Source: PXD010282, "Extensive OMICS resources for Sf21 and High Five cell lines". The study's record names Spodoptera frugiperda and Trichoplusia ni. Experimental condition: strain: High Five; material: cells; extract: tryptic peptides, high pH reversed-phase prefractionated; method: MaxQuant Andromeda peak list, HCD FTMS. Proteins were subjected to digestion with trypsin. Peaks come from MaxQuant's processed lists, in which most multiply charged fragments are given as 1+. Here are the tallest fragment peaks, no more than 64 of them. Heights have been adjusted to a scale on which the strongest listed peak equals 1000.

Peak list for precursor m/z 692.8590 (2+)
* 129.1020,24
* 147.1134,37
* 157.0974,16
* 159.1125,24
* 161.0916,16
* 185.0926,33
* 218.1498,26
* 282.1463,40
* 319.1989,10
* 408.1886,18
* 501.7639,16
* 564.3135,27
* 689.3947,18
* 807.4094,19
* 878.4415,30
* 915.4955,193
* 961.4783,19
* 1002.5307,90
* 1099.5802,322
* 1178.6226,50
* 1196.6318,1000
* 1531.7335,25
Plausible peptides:
- TSPPSPEWLATAK 99%
Mods: none | Formula: C63H97N15O20 | Precursor mass error: +0.0 ppm | Share of listed intensity explained: 92% | Bond coverage: 8 of 12 | Protein match: Arginyl-tRNA--protein transferase 1 (LOC113492486, A0A7E5VBU5) | Position in protein: 257-269 | Protein's organism: Trichoplusia ni | Residues the ladder does not order: T1-S2, P6-E7, W8-A10
Fragment assignments: y11 at 1196.6318, y10 at 1099.5802, y8 at 915.4955, y9 at 1002.5307, y11-H2O at 1178.6226, int. SPP at 282.1463, y1 at 147.1134, int. SP at 185.0926, y2 at 218.1498, y1-H2O at 129.1020, y6 at 689.3947, a2 at 161.0916, y9++ at 501.7639, int. SP-CO at 157.0974, y3 at 319.1989